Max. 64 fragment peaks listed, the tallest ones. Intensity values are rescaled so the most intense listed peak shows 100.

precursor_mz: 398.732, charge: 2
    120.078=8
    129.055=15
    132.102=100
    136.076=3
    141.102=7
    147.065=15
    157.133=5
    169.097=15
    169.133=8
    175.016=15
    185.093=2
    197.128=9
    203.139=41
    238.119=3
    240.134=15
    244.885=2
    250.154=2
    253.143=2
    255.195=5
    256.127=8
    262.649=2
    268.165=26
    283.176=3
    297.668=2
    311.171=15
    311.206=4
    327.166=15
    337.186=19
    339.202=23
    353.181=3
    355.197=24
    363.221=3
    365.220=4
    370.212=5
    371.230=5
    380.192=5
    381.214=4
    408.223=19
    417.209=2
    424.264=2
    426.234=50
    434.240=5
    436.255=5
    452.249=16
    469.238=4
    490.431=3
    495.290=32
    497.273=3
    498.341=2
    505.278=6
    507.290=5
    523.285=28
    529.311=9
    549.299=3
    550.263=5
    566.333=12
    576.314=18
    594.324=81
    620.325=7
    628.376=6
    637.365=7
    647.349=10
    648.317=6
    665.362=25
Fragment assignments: y1 (132.102), y2 (203.139), y4 (371.230), b2 (169.097), b3 (268.165), b4 (339.202), b5 (426.234), b6 (523.285), b7 (594.324), b8 (665.362), b3-H2O (250.154), b5-H2O (408.223), b6-H2O (505.278), b7-H2O (576.314), b8-H2O (647.349), a2 (141.102), a4 (311.206), a6 (495.290), a7 (566.333), a8 (637.365), int. PV-CO (169.133), int. SP (185.093), int. PV (197.128), int. ASP-H2O (238.119), int. PAA (240.134), int. ASP (256.127), int. ASPA (327.166), int. PVAS (355.197), int. PVASP (452.249)
Sequence: APVASPAAL
Posterior probability: 95%
Also possible: none in contention
Chemical formula: C36H61N9O11; Monoisotopic mass: 795.4491 Da; Intensity explained: 75%; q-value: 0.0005; Species: Homo sapiens; Neutral mass: 795.449 Da; Order not fixed by the main ion series: A1-P2

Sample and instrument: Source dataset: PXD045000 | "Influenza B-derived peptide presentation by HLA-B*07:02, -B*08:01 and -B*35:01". Taxonomy: Homo sapiens. Conditions of this sample: strain: C1R.B*07:02; material: B-lymphoblastoid cells; genotype: transfected with HLA-B*07:02; treatment: uninfected; extract: HLA class I peptides immunopurified with W6/32 antibody; fraction: pool 2. Take into account that no protease digestion was applied to these peptides. Instrument used: Q Exactive.